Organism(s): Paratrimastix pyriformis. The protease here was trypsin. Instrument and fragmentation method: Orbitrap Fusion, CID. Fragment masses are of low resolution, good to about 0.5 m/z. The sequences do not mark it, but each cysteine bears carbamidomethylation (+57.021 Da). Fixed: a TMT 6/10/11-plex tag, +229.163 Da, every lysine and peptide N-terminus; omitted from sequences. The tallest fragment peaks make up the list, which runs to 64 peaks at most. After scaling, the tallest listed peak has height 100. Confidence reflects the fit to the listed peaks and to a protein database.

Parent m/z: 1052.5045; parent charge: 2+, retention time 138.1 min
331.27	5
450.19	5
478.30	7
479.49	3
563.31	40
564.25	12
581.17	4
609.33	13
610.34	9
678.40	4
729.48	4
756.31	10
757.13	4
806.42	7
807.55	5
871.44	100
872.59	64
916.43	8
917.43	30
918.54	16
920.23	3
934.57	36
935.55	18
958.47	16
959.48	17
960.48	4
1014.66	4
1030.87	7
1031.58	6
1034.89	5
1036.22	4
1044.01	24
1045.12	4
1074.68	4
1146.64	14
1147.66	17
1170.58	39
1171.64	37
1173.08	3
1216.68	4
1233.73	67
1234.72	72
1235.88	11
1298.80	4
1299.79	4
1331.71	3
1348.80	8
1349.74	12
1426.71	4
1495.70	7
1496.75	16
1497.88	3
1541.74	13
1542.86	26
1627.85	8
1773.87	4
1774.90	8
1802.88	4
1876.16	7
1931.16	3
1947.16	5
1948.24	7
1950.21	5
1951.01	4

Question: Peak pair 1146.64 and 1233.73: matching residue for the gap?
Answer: Difference 87.09, in line with serine (S) (residue mass 87.03).

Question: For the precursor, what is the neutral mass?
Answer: A neutral mass of 2102.994 Da follows from (m/z − 1.00728) × 2.

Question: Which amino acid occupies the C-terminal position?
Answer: R (arginine).

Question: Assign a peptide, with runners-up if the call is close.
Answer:
- TFMFDSPDQGADLFAGR, 0.99

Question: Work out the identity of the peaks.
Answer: [(331.27, "b1"), (450.19, "y4"), (478.30, "b2"), (563.31, "y5"), (564.25, "y5 isotope"), (609.33, "b3"), (678.40, "y6"), (756.31, "b4"), (757.13, "b4 isotope"), (806.42, "y8"), (871.44, "b5"), (872.59, "b5 isotope"), (916.43, "y9-H2O"), (917.43, "y9-NH3"), (918.54, "y9-NH3 isotope"), (934.57, "y9"), (935.55, "y9 isotope"), (958.47, "b6"), (1031.58, "y10-H2O"), (1146.64, "y11"), (1170.58, "b8"), (1216.68, "y12-NH3"), (1233.73, "y12"), (1298.80, "b9"), (1299.79, "b9 isotope"), (1331.71, "y13-NH3"), (1348.80, "y13"), (1426.71, "b11"), (1495.70, "y14"), (1541.74, "b12")]